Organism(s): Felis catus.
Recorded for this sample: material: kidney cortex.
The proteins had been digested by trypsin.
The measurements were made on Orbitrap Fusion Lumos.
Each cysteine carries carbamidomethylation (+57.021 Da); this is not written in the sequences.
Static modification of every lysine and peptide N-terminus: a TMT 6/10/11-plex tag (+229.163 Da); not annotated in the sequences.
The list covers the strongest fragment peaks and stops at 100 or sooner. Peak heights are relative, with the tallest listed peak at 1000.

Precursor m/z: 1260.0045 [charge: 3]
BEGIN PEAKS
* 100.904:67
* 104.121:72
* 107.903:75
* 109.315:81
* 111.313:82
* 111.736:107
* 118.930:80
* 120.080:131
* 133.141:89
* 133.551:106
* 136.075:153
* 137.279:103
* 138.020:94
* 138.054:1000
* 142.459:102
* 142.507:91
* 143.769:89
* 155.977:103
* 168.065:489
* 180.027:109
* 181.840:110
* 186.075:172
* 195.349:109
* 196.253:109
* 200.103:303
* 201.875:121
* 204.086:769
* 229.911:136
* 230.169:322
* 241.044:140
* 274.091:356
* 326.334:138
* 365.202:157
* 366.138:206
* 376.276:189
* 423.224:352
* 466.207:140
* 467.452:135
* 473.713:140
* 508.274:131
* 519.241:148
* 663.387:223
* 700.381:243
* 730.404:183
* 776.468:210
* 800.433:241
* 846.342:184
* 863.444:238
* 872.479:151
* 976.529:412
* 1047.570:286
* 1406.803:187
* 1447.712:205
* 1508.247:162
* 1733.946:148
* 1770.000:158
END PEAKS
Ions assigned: 376.276 y1 +K | 663.387 y4 +ASE | 776.468 y5 +L | 1406.803 y11 | 700.381 b4 | 863.444 b5 +Y | 976.529 b6 +L | 1047.570 b7 +A | 1447.712 b11 | 423.224 int DPPL | 120.080 F immonium | 136.075 Y immonium | 230.169 whole tag
Leading candidate: NINEYLAVADDPPLDIQFNPSGYLLLASEK - 0.90
Modifications: only the fixed ones | Elemental formula: C167[13C]8H271N37[15N]2O53 | Calculated mass: 3776.9919 Da | Precursor error: -0.0 ppm | Matched intensity: 29% | Bonds covered: 9 of 29 | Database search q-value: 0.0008 | Protein match: FAD-dependent oxidoreductase domain-containing protein 1 (FOXRED1, A0ABI7YWZ9) | Protein positions: 178-207 | Neutral mass: 3776.992 Da | Stretches of unproven order: N1-E4, V8-D11, P12-N19, P20-L25, A27-E29